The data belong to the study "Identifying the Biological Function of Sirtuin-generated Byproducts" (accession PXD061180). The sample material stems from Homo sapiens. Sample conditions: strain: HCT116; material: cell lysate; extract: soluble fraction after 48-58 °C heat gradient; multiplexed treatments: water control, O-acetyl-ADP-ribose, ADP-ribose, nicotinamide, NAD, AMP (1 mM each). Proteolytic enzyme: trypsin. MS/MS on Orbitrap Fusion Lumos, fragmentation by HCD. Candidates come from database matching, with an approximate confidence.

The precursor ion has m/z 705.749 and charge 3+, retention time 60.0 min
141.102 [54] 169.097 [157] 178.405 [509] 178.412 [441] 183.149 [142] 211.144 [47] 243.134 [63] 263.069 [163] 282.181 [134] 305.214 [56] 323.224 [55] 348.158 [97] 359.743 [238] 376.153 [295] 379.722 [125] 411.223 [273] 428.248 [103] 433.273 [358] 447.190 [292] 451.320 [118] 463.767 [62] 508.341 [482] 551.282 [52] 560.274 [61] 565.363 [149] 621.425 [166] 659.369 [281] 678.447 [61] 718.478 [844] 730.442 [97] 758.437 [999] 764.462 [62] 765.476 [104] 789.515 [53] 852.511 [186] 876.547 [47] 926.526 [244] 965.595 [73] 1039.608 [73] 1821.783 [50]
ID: [+304.2071]-QPEVPALEASAPLGK[+304.2071] (prob. 0.99)
Modified residues: a TMTpro tag on the N-terminus and a TMTpro tag on K15
Molecular formula: C83[13C]14H161N19[15N]4O28
Monoisotopic mass: 2114.2233 Da
Bonds covered: 11 of 14
Organism: Homo sapiens
Neutral mass: 2114.225 Da
Residues the ladder does not order: P2-E3, P5-A6, E8-A9
Marked peaks: y1 = 451.320, y2 = 508.341, y3 = 621.425, y4 = 718.478, y4++ = 359.743, y5 = 789.515, y6 = 876.547, b1 = 433.273, b3 = 659.369, b4 = 758.437, b6 = 926.526, b7 = 1039.608, a4 = 730.442, int PA-CO = 141.102, int PA = 169.097, int PL-CO = 183.149, int PL = 211.144, int LE = 243.134, int PAL = 282.181, int PALE = 411.223, whole tag = 305.214